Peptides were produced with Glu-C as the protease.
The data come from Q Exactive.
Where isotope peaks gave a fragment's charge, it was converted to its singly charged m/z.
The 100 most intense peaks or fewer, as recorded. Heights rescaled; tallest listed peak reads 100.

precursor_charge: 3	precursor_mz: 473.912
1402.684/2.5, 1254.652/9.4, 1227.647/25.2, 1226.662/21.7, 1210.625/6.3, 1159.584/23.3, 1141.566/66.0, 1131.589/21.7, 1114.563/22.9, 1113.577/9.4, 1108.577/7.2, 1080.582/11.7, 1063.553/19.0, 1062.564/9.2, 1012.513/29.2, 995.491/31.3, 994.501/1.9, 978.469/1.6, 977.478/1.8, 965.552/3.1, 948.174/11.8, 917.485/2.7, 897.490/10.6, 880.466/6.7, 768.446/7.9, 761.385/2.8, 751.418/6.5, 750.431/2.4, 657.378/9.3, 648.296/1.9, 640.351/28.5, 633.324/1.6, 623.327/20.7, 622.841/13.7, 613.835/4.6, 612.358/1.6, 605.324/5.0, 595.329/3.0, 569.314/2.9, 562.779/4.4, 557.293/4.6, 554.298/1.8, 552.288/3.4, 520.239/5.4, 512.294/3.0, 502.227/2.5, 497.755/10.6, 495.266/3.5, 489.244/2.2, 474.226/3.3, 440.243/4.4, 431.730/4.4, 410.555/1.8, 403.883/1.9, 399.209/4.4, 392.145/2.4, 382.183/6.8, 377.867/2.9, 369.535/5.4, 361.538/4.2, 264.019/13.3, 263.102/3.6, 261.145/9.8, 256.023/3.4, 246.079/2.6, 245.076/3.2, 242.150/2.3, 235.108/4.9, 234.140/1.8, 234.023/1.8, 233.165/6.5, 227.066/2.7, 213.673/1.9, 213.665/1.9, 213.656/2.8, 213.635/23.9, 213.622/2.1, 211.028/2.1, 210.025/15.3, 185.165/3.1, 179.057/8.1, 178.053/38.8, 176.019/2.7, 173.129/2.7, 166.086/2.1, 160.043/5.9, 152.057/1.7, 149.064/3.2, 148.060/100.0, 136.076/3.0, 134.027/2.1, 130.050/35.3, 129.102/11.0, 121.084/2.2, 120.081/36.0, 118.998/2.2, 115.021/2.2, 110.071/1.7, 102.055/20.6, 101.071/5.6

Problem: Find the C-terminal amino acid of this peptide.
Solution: Residue: glutamate (E).

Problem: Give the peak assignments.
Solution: 148.060 y1+, 1141.566 b10-H2O+, 120.081 immonium F, 130.050 y1-H2O+, 995.491 b9-NH3+, 1012.513 b9+, 640.351 b6+, 1159.584 b10+, 1131.589 a10+, 623.327 b6-NH3+, 102.055 immonium E, 897.490 b8+, 497.755 b9-H2O++, 261.145 y2+, 1254.652 b11-H2O+, 768.446 b7+, 382.183 b3-NH3+, 880.466 b8-NH3+, 751.418 b7-NH3+, 101.071 a1+, 520.239 internal-KEDF, 235.108 internal-DF-CO, 440.243 b8-H2O++, 399.209 b3+, 263.102 internal-DF, 495.266 b4-NH3+, 552.288 b5-NH3+, 149.064 y1+ iso1, 245.076 internal-ED, 512.294 b4+, 569.314 b5+, 227.066 internal-ED-H2O, 750.431 b7-H2O+, 392.145 internal-EDF, 242.150 internal-LGA, 121.084 immonium F iso1, 994.501 b9-H2O+, 612.358 a6+

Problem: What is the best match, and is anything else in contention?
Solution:
1. QNRLGAKEDFLE, probability 0.99

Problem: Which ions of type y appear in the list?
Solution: y1 and y2.